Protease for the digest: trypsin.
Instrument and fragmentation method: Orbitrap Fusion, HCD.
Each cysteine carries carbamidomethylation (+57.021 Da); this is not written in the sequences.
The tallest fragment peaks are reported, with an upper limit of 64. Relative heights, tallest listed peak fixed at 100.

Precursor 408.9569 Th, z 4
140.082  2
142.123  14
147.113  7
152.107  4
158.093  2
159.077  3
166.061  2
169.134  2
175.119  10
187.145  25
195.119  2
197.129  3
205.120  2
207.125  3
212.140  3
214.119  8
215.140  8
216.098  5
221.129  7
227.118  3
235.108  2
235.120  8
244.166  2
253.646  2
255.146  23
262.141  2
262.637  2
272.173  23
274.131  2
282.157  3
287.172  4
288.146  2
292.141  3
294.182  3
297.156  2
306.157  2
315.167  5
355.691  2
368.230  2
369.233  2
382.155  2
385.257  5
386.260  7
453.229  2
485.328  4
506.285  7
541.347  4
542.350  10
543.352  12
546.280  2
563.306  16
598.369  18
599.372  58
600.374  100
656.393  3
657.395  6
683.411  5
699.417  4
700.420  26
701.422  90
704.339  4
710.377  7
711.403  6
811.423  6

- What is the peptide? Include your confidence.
  APHM[Oxidation]VGGGVTFGPHPR (0.99)

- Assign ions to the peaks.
  y1-NH3 at 158.09, y1 at 175.12, y3 2+ at 205.12, y4 2+ at 253.65, y2-NH3 at 255.15, y2 at 272.17, y5 2+ at 282.16, b3-H2O at 288.15, b3 at 306.16, y6 2+ at 355.69, y4 at 506.29, y5-NH3 at 546.28, y5 at 563.31, y6 at 710.38, y7 at 811.42

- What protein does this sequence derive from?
  Large ribosomal subunit protein uL4 (rplD, Q8RIF6), residues 80 to 95.

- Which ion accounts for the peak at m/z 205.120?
  m/z 205.120 is y3 2+: the last 3 residues (HPR), charge 2+.

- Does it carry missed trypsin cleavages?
  None were missed.